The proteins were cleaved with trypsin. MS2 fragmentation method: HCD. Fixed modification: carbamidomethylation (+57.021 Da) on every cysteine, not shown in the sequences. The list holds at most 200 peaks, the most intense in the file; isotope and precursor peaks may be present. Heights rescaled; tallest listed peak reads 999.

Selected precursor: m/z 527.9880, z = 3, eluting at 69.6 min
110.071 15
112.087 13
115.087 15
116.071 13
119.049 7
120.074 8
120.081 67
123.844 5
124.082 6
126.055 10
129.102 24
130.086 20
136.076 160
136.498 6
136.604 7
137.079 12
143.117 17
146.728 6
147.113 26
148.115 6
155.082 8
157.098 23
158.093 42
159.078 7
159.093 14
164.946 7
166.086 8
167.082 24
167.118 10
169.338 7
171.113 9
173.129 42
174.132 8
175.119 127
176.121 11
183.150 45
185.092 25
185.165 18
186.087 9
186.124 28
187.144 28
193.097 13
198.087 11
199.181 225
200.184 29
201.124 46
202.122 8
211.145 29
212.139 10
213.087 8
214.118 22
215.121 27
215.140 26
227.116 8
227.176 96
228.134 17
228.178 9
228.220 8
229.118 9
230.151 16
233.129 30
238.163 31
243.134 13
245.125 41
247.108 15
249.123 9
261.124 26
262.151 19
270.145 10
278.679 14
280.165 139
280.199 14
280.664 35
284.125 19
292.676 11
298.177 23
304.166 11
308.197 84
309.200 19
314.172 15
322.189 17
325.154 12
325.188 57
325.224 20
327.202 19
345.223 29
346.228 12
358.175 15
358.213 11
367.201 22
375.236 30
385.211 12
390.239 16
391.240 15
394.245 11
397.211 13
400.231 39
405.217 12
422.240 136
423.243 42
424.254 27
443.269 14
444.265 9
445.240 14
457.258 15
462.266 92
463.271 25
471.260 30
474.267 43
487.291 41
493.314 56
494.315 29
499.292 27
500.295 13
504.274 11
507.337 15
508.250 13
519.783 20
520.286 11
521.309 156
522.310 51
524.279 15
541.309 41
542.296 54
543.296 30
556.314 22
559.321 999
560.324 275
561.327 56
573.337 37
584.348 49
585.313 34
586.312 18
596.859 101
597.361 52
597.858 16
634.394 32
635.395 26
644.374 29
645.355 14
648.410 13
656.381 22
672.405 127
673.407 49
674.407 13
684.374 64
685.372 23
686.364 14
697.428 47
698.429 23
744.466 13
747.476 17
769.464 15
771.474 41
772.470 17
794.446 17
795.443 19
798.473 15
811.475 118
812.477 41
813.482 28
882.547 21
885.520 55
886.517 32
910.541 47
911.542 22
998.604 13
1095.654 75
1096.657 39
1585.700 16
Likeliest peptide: LIYPPINVLPSLSR
Chance of being right: 90%
Other contenders: n/a
Modifications: none
Error: +8.3 ppm
Residues whose order the peaks leave open: none
Ions assigned:
mz,ion
559.321,y5
560.324,y5 13C
199.181,a2
136.076,imm(Y)
521.309,int PPINV
280.165,y5++
422.240,int PPIN
175.119,y1
672.405,y6
811.475,b7
596.859,y11++
227.176,b2
462.266,y4
308.197,int PPI
1095.654,y10
325.188,int PIN
561.327,y5 13C2
885.520,y8
542.296,y5-NH3
597.361,y11++ 13C
522.310,int PPINV 13C
673.407,y6 13C
584.348,b5
697.428,b6
910.541,b8
201.124,int SL
183.150,int PI-CO
158.093,y1-NH3
423.243,int PPIN 13C
173.129,int SL-CO
245.125,y2-NH3
541.309,y5-H2O
812.477,b7 13C
771.474,y7
487.291,b4
1096.657,y10 13C
280.664,y5++ 13C
634.394,int PPINVL
886.517,y8 13C
375.236,y3
471.260,int IYPP
233.129,int YP-CO
543.296,y5-NH3 13C
211.145,int PI
200.184,a2 13C
813.482,b7 13C2
186.124,int NV-CO
424.254,int PINV
635.395,int PPINVL 13C
261.124,int YP
185.092,int PS
463.271,y4 13C
167.082,int PS-H2O
157.098,int PS-CO
298.177,int LPS
698.429,b6 13C
214.118,int NV
911.542,b8 13C
882.547,a8
309.200,int PPI 13C
262.151,y2
327.202,int INV
228.134,int IN
794.446,b7-NH3
597.858,y11++ 13C2
390.239,b3
358.175,int YPP
445.240,y4-NH3
998.604,y9
112.087,imm(R-NH3)
674.407,y6 13C2
137.079,imm(Y) 13C
385.211,int PSLS
358.213,y3-NH3
176.121,y1 13C
228.178,b2 13C
174.132,int SL-CO 13C